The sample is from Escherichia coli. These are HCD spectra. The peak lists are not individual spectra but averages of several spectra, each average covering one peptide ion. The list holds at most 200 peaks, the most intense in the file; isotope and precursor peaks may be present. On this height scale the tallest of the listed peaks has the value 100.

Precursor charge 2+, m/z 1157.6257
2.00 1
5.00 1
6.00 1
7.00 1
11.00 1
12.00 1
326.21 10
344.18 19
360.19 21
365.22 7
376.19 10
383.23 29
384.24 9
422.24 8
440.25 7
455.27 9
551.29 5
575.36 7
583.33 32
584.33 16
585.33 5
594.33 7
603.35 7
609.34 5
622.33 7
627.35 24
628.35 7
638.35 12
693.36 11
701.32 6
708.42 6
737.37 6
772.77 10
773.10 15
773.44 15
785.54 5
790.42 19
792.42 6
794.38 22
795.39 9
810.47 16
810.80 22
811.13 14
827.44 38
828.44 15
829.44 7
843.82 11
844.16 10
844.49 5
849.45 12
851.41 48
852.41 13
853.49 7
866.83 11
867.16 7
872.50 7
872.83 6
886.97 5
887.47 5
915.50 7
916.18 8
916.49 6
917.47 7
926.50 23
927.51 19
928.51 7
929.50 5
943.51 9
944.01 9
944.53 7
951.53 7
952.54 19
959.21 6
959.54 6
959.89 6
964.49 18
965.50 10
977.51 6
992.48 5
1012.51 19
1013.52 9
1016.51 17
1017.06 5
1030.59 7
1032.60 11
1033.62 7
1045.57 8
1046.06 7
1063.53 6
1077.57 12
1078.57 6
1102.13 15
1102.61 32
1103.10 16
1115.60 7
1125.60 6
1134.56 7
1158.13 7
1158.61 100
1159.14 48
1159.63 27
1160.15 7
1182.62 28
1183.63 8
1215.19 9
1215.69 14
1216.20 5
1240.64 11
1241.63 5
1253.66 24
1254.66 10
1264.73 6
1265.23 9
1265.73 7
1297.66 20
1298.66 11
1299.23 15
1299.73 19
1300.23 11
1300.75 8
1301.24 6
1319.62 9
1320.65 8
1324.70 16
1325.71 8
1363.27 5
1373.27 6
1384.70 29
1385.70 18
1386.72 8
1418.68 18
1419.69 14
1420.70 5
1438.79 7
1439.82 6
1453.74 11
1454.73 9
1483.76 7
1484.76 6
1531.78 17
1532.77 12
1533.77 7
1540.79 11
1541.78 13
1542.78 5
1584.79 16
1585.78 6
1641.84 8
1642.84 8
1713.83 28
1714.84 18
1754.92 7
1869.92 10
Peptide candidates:
1) IVSFILTGVSGYLIGGGNNYAAK: secure
PTMs: none; Share of listed intensity explained: 17%; Protein match: Periplasmic chaperone PpiD (ppiD, P0ADY1); Position in protein: 22-44; Taxon: Escherichia coli; Order taken from the database: I1-I5, G17-K23
Ions assigned:
m/z 737.37: y7
m/z 794.38: y8
m/z 795.39: y8 13C
m/z 851.41: y9
m/z 852.41: y9 13C
m/z 964.49: y10
m/z 965.50: y10 13C
m/z 1077.57: y11
m/z 1078.57: y11 13C
m/z 1240.64: y12
m/z 1241.63: y12 13C
m/z 1297.66: y13
m/z 1298.66: y13 13C
m/z 1384.70: y14
m/z 1385.70: y14 13C
m/z 1386.72: y14 13C2
m/z 1483.76: y15
m/z 1484.76: y15 13C
m/z 1540.79: y16
m/z 1541.78: y16 13C
m/z 1542.78: y16 13C2
m/z 1641.84: y17
m/z 1642.84: y17 13C
m/z 1754.92: y18